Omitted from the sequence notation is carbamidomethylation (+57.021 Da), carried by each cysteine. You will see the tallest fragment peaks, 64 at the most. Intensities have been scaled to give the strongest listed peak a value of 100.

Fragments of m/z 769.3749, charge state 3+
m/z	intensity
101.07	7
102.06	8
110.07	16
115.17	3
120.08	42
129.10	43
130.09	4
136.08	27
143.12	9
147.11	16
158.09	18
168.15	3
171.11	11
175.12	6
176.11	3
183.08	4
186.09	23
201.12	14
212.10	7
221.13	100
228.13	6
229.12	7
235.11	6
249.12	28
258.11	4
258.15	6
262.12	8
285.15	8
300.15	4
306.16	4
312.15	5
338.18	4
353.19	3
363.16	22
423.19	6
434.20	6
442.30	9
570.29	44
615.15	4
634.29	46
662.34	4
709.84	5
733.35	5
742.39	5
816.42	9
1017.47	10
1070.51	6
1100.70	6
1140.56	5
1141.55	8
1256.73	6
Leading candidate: TFNAVEAGIGESLHFVPNM(+15.99)EK (confidence 0.90)
Modifications: oxidation on M19
Formula: C102H156N26O33S
Calculated mass: 2305.1049 Da
Intensity explained: 80%
Bond coverage: 8 of 20
Protein match: ABC transporter domain-containing protein (HMPREF9195_02272, A0AA87NKU6)
Peaks accounted for: imm. E (102.06), imm. H (110.07), imm. F (120.08), y1-H2O+ (129.10), y1-NH3+ (130.09), AV-CO internal (143.12), y1+ (147.11), NA-CO internal (158.09), AV internal (171.11), NA internal (186.09), SL internal (201.12), y3++ (212.10), a2+ (221.13), GIG internal (228.13), VE internal (229.12), b2+ (249.12), EAG internal (258.11), y2-H2O+ (258.15), FN internal (262.12), NAV internal (285.15), AVE internal (300.15), b3+ (363.16), y3+ (423.19), b4+ (434.20), y5-CH4SO+ (570.29), y5+ (634.29), b7+ (733.35), y7-CH4SO+ (816.42), y8+ (1017.47)

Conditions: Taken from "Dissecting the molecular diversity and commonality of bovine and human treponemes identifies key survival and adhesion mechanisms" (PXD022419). Sample conditions: material: cell pellet. The protease here was trypsin. Data acquired on Q Exactive.